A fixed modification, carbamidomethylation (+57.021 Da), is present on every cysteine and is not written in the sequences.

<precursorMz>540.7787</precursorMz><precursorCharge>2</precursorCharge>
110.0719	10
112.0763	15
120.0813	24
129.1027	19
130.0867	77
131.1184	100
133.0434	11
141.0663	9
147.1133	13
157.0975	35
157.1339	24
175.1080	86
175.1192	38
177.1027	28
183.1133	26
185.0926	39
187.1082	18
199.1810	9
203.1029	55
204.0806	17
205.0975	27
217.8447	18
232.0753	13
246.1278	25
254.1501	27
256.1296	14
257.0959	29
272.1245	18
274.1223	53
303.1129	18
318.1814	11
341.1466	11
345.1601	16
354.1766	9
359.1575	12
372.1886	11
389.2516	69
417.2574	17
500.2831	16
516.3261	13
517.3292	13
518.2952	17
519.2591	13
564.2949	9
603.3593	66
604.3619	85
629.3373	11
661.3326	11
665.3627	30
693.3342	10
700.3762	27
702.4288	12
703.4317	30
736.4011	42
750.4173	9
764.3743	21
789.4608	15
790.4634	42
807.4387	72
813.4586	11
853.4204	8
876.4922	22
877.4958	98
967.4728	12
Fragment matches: imm F (120.0813); y1-18 (129.1027); y1-17 (130.0867); imm C(cam) (133.0434); y1 (147.1133); a2 (246.1278); b2 (274.1223); internal CAA (303.1129); b3 (345.1601); y2 (389.2516); y3-18 (500.2831); y3 (518.2952); internal FEK(+114.04) (519.2591); y4 (665.3627); y5 (736.4011); y6 (807.4387); y7 (967.4728)
Call: LCAAFEK(+114.04)K 99%
Modified residues: a diglycine remnant of ubiquitin on K7; Theoretical neutral mass: 1079.5434 Da; Matched intensity: 30%; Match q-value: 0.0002; Source protein: Unconventional myosin-XVIIIb (MYO18B, Q8IUG5); Protein positions: 1057-1064; Precursor neutral mass: 1079.543 Da; Residues whose order the peaks leave open: none

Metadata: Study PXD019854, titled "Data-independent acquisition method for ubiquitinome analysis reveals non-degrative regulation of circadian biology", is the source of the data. Material from Homo sapiens was analysed. The sample: strain: U2OS; material: cells; treatment: MG132 (proteasome inhibitor); dose: 10 µM; time: 4 h; medium: DMEM with 10% fetal bovine serum; extract: diGly (K-ε-GG) antibody enrichment; fraction: pool P1. Proteolysis was carried out with trypsin. Acquisition: HCD on Q Exactive.